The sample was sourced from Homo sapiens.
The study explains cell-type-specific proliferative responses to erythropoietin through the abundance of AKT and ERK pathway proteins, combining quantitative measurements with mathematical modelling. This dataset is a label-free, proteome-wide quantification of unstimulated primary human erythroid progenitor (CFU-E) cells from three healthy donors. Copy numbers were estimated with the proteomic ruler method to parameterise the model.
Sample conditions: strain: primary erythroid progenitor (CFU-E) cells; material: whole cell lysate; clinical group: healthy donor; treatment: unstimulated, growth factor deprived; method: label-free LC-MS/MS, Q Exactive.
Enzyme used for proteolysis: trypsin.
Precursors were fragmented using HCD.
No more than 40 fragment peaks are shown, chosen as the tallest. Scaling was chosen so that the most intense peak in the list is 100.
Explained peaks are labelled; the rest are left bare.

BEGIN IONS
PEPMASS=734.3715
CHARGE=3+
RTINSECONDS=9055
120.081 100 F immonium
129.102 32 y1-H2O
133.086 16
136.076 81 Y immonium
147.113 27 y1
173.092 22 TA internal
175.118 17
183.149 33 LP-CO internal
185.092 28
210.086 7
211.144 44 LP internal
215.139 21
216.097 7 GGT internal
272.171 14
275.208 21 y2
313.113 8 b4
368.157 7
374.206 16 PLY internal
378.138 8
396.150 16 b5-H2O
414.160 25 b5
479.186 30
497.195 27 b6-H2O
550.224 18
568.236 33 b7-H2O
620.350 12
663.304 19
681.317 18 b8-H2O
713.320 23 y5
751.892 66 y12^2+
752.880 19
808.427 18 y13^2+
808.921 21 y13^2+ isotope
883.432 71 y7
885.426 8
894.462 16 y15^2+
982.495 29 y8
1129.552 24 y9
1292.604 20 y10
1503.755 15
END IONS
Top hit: [Gln->pyro-Glu]-QSGGTTALPLYFVGLYC[Carbamidomethyl]DKK
Est. probability: 99%
Mods: cyclisation to pyroglutamate on the N-terminus and carbamidomethylation on C17
Chemical formula: C101H153N23O30S
Source protein: Large ribosomal subunit protein mL44 (MRPL44, Q9H9J2)
Measured neutral mass: 2200.093 Da
Order taken from the database: Q1-G4, T6-A7, P9-L10, G14-L15, Y16-D18